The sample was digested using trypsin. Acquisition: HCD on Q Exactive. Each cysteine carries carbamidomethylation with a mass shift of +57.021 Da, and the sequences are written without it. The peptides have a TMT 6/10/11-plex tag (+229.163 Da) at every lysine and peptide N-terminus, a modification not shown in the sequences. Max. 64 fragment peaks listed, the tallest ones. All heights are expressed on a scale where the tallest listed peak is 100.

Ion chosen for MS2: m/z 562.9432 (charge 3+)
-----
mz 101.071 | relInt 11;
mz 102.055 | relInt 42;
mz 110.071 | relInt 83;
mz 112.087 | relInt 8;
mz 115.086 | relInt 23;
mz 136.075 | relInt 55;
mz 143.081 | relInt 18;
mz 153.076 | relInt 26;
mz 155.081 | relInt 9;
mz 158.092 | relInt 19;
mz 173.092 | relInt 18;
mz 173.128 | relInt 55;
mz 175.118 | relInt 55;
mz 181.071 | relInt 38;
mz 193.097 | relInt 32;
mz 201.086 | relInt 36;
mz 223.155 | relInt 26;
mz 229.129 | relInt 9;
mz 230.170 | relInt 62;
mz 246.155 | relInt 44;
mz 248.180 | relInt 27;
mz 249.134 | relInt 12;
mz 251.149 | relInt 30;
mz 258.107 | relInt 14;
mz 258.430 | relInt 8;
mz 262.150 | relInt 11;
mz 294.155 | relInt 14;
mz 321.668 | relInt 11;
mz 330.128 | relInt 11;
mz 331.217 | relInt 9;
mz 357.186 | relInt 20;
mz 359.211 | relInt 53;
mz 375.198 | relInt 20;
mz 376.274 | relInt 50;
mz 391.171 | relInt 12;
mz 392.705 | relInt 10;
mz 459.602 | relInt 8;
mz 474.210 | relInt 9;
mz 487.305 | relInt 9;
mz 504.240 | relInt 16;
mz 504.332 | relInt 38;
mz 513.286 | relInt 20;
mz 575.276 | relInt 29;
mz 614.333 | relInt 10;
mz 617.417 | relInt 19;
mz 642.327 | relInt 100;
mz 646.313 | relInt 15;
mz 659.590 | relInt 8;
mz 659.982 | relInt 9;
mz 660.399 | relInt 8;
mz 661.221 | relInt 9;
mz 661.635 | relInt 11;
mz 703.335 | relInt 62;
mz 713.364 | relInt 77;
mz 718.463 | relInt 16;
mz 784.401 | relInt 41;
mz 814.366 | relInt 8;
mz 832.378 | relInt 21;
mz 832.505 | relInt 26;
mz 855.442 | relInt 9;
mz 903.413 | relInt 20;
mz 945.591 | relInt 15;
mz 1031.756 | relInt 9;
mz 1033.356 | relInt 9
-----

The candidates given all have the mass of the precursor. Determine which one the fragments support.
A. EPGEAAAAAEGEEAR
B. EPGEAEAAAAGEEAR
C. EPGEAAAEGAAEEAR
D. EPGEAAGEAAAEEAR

It's C: EPGEAAAEGAAEEAR.

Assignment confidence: firm, 99%
Explained peaks:
102.055 immonium E
112.087 immonium R-NH3
115.086 int. AA-CO
143.081 int. AA
155.081 int. PG
158.092 y1-NH3
173.092 int. EA-CO
175.118 y1
201.086 int. EA
229.129 y2-NH3
230.170 tag ion
246.155 y2
258.107 int. GEA
330.128 int. AEE
331.217 a1
357.186 y3-H2O
359.211 b1
375.198 y3
504.240 y4
513.286 b3
575.276 y5
614.333 a4
642.327 b4
646.313 y6
703.335 y7
713.364 b5
784.401 b6
814.366 y8-H2O
832.378 y8
855.442 b7
903.413 y9